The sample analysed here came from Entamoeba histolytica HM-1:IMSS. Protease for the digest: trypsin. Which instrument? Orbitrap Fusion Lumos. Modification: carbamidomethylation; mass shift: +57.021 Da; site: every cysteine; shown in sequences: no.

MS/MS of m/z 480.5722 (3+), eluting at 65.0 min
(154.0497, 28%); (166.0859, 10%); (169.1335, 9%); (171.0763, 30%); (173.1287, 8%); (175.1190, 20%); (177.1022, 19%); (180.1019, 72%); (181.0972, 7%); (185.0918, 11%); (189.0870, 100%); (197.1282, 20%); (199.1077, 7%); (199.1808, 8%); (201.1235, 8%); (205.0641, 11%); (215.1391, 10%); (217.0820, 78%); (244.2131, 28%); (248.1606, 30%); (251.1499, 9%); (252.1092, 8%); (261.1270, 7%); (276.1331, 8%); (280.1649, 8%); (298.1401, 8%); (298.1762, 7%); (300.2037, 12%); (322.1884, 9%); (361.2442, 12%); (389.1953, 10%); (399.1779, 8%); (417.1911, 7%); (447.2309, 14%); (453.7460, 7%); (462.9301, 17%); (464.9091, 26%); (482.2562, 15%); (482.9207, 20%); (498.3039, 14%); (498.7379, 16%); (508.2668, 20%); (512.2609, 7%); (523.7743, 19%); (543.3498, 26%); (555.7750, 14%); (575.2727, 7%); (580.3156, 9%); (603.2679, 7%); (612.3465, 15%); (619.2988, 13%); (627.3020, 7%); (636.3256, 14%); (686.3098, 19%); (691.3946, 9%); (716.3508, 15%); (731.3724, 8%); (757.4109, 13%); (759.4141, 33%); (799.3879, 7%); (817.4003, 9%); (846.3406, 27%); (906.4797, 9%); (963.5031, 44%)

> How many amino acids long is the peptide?
A total of 12 residues.

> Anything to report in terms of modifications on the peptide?
Yes. Modification(s): oxidation on M4.

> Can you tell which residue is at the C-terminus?
Lysine (K).

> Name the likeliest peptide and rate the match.
#1 SELM(ox)GFFNHLTK (0.99)

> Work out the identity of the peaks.
189.09 (a_2), 217.08 (b_2), 248.16 (y_2), 361.24 (y_3), 399.18 (int(FNH)), 453.75 (y_7++), 482.26 (y_8++), 498.30 (y_4), 512.26 (int(FNHL)), 523.77 (y_9-CH4SO++), 555.78 (y_9++), 612.35 (y_5), 759.41 (y_6), 906.48 (y_7), 963.50 (y_8)

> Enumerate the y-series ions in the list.
y2, y3, y4, y5, y6, y7, y8 and y9.